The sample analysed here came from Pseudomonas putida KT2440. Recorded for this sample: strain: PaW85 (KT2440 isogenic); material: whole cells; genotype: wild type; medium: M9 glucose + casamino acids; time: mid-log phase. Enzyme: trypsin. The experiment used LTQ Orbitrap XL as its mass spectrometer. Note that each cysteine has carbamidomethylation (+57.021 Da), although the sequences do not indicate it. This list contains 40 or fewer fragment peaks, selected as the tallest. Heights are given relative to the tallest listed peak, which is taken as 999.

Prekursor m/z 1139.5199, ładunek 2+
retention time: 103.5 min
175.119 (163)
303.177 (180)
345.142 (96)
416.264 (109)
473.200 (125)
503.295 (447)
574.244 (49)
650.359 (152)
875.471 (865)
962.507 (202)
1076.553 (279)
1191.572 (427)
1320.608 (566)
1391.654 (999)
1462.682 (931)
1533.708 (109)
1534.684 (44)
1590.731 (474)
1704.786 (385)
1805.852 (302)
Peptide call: TDQQTNGAAAEDNSPQFSLQR
Assignment confidence: high
Error: -0.2 ppm; Share of listed intensity explained: 99%; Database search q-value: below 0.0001; Protein: Protein-export protein SecB (secB, Q88CX7); Position in protein: 2-22; Species: Pseudomonas putida; Residues whose order the peaks leave open: T1-Q3, P15-Q16
Ion assignments:
175.12: y1
303.18: y2
345.14: b3
416.26: y3
473.20: b4
503.30: y4
574.24: b5
650.36: y5
875.47: y7
962.51: y8
1076.55: y9
1191.57: y10
1320.61: y11
1391.65: y12
1462.68: y13
1533.71: y14
1590.73: y15
1704.79: y16
1805.85: y17